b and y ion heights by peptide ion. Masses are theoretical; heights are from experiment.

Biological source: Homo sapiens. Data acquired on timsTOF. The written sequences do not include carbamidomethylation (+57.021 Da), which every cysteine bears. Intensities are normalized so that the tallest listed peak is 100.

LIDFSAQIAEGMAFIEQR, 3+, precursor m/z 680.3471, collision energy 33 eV
432.2201 57 y3
447.7287 45 y7++
489.2708 46 b4
545.3042 22 y4
576.3028 26 b5
647.3399 27 b6
692.3726 64 y5
763.4097 53 y6
775.3985 100 b7
888.4825 46 b8
894.4502 33 y7
951.4717 92 y8
959.5197 27 b9
1080.5143 53 y9
1088.5623 43 b10
1145.5837 30 b11
1151.5514 47 y10
1264.6354 17 y11

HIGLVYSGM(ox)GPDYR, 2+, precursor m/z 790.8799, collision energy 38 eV
251.1503 51 b2
338.1823 78 y2
421.2558 100 b4
453.2092 19 y3
520.3242 69 b5
607.2834 81 y5
683.3875 29 b6
770.4196 20 b7
811.3403 32 y7
898.3723 19 y8
1061.4357 30 y9
1160.5040 24 y10
1243.5776 37 b12
1273.5881 21 y11
1330.6096 33 y12

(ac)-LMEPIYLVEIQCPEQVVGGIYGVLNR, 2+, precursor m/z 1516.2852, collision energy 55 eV
513.2377 79 b4
558.3358 50 y5
626.3218 58 b5
721.3992 88 y6
789.3851 67 b6
891.5047 100 y8
948.5261 67 y9
1001.5376 81 b8
1047.5946 81 y10
1130.5802 43 b9
1243.6643 58 b10
1371.7229 88 b11
1500.8169 64 y14

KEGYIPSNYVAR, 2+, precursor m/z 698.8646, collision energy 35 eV
258.1448 40 b2
315.1663 30 b3
478.2296 24 b4
508.2878 16 y4
591.3137 33 b5
688.3665 23 b6
709.3628 27 y6
806.4155 100 y7
919.4996 13 y8
1052.5048 12 b9
1082.5629 24 y9
1139.5844 11 y10
1222.6102 20 b11
1268.6270 13 y11

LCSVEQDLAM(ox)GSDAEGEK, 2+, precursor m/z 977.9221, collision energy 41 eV
333.1768 65 y3
361.1540 36 b3
462.2195 74 y4
533.2566 22 y5
589.2650 29 b5
648.2835 100 y6
735.3156 30 y7
792.3370 39 y8
832.3505 65 b7
939.3724 23 y9
945.4346 38 b8
1010.4095 37 y10
1016.4717 23 b9
1123.4935 32 y11
1163.5071 24 b10
1238.5205 52 y12
1366.5791 19 y13
1422.5875 65 b13
1495.6217 47 y14
1594.6901 73 y15

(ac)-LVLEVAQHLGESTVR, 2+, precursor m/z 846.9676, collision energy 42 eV
255.1703 68 b2
368.2544 40 b3
375.2350 33 y3
462.2671 42 y4
497.2970 100 b4
591.3097 26 y5
596.3654 69 b5
648.3311 30 y6
667.4025 22 b6
761.4152 92 y7
898.4741 16 y8
932.5200 16 b8
1026.5327 20 y9
1045.6040 13 b9
1097.5698 19 y10
1196.6382 28 y11
1325.6808 15 y12
1438.7649 19 y13
1518.8163 16 b14
1537.8333 20 y14